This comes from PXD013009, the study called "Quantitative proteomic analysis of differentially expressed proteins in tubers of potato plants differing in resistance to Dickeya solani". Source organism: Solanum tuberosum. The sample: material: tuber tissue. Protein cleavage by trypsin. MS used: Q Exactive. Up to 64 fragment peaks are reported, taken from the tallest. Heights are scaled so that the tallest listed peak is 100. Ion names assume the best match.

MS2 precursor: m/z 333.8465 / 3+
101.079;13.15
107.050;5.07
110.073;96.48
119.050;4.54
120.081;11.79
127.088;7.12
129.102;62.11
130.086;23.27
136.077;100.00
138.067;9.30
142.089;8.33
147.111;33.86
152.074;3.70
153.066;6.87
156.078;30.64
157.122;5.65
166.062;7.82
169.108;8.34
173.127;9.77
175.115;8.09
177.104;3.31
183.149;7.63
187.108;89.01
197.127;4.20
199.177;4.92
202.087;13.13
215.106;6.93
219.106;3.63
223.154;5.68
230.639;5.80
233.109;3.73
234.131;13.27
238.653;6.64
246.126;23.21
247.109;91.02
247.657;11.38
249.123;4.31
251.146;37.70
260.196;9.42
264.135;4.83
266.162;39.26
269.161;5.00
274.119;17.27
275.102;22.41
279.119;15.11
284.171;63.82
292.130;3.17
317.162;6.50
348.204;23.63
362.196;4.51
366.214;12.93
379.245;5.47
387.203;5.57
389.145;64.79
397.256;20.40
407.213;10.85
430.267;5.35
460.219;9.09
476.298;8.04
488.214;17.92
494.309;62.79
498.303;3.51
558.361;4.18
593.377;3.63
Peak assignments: 136.08 imm Y | 110.07 imm H | 389.15 b3-H2O | 284.17 y2 | 494.31 y4 | 129.10 y1-H2O | 266.16 y2-H2O | 147.11 y1 | 348.20 int(PLH) | 130.09 y1-NH3 | 275.10 b2-NH3 | 397.26 y3 | 488.21 b4-H2O | 274.12 b2-H2O | 247.66 y4++ | 476.30 y4-H2O | 379.25 y3-H2O | 264.14 a2 | 197.13 int(VP) | 593.38 y5 | 292.13 b2
Rank 1: QYDVPLHK
Reliability: firm, 99%
Mods: none
Explained intensity: 56%
Cleavages seen: 6 of 7
Measured neutral mass: 998.518 Da